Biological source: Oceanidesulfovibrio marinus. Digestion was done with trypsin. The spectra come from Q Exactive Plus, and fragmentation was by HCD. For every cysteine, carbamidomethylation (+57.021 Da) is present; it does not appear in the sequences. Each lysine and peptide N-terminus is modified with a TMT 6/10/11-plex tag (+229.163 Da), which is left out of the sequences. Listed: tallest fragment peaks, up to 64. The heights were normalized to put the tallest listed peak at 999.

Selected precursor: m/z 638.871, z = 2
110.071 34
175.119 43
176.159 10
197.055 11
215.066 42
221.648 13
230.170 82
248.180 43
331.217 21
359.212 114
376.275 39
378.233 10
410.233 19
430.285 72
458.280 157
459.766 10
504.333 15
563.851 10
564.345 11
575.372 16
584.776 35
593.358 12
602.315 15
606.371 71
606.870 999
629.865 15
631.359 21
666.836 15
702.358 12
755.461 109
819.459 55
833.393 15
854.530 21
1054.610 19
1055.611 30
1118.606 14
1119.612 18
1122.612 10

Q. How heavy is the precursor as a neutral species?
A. 1275.727 Da, i.e. (m/z − 1.00728) × 2.

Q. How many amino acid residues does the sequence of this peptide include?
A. It has 7 residues.

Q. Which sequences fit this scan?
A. EVPM(+15.99)AQK - confident, 99%

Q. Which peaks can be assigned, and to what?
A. 376.28 -> y1, 504.33 -> y2, 575.37 -> y3, 819.46 -> y5, 410.23 -> y5²⁺, 459.77 -> y6²⁺, 359.21 -> b1, 458.28 -> b2, 755.46 -> y5-CH4SO, 378.23 -> y5-CH4SO²⁺, 854.53 -> y6-CH4SO, 331.22 -> a1, 430.29 -> a2, 606.87 -> parent-CH4SO²⁺, 629.87 -> parent-H2O²⁺, 230.17 -> tag ion

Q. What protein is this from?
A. Oligoendopeptidase F (E8L03_06265, A0ABX6ND75), residues 190 to 196 (shared; other genes: 1).

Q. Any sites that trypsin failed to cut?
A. No.